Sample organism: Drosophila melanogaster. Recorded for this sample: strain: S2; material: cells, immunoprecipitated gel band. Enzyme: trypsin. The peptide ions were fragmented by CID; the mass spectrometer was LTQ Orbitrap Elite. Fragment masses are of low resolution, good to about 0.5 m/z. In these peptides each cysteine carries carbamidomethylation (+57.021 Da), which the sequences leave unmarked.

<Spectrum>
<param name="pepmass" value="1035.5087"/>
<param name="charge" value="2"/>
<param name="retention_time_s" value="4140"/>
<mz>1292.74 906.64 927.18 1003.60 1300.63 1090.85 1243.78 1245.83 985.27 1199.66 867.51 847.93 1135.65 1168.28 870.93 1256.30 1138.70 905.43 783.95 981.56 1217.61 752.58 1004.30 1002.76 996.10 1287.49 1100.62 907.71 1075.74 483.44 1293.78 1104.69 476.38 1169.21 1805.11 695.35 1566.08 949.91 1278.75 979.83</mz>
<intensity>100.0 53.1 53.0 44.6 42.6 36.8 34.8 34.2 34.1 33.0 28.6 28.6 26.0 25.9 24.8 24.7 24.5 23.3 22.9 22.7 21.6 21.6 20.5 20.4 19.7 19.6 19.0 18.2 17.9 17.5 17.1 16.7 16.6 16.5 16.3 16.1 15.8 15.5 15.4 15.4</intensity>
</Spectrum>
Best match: unknown